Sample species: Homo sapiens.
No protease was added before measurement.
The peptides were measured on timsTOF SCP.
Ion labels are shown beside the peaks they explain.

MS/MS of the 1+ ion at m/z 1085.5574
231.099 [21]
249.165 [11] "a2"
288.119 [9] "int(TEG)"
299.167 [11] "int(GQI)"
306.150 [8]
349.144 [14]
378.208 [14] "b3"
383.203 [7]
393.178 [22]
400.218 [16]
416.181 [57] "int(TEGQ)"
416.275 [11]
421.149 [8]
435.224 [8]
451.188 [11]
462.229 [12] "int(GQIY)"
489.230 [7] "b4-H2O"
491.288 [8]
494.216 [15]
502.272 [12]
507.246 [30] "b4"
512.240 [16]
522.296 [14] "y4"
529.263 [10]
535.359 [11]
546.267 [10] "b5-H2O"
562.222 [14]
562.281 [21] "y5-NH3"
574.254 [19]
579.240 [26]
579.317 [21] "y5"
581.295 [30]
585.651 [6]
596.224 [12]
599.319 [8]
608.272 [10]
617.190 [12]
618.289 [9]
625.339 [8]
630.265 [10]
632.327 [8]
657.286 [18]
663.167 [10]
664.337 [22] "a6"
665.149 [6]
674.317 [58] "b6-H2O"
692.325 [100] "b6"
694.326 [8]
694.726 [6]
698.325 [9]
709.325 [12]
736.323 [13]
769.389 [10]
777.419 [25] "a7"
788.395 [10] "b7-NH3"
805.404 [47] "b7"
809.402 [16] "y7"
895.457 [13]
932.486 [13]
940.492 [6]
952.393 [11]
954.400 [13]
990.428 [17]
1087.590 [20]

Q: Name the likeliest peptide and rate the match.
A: YITEGQIYV
Estimated confidence: 99%
Alternatives: none found

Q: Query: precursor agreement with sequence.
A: Against the calculated m/z of 1085.5514, the error is +5.6 ppm.

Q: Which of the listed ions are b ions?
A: b3, b4, b6 and b7.